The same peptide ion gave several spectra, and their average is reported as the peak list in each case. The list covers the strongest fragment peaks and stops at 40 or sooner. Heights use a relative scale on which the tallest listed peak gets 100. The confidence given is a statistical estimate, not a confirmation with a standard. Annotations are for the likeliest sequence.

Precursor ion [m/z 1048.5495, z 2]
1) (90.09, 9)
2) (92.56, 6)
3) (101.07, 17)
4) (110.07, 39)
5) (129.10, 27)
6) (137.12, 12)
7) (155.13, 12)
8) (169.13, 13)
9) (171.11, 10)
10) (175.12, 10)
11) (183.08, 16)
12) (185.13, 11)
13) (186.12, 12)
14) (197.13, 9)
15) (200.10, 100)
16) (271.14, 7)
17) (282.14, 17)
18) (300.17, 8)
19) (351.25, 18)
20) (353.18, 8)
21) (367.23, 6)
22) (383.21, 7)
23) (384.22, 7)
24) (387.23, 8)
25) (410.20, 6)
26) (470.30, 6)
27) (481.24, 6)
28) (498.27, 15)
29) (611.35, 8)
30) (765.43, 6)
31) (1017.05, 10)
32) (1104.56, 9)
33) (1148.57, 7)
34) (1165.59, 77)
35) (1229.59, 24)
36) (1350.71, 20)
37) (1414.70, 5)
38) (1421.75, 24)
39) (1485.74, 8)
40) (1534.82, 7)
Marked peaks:
| m/z | ion |
|---|---|
| 101.07 | imm. Q |
| 110.07 | imm. H |
| 171.11 | int. VA |
| 175.12 | y1 |
| 183.08 | b2-NH3 |
| 185.13 | int. IA |
| 186.12 | int. GK |
| 200.10 | b2 |
| 282.14 | b3-NH3 |
| 353.18 | b4-NH3 |
| 383.21 | y3 |
| 384.22 | int. AQIA |
| 481.24 | b5-NH3 |
| 498.27 | b5 |
| 611.35 | b6 |
| 765.43 | y7-CH4SO |
| 1165.59 | y11-CH4SO |
| 1229.59 | y11 |
| 1350.71 | y13-CH4SO |
| 1414.70 | y13 |
| 1421.75 | y14-CH4SO |
| 1485.74 | y14 |
| 1534.82 | y15-CH4SO |
Peptide matches:
1) AQVAQIAGKPSSEVSM[Oxidation]IHAR, 90%
Modified residues: oxidation on M16 | Elemental formula: C88H150N28O29S | Calculated monoisotopic mass: 2095.0844 Da | Explained intensity: 73% | Protein's organism: Escherichia coli

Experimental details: The sample was sourced from Escherichia coli. Fragmentation mode: HCD.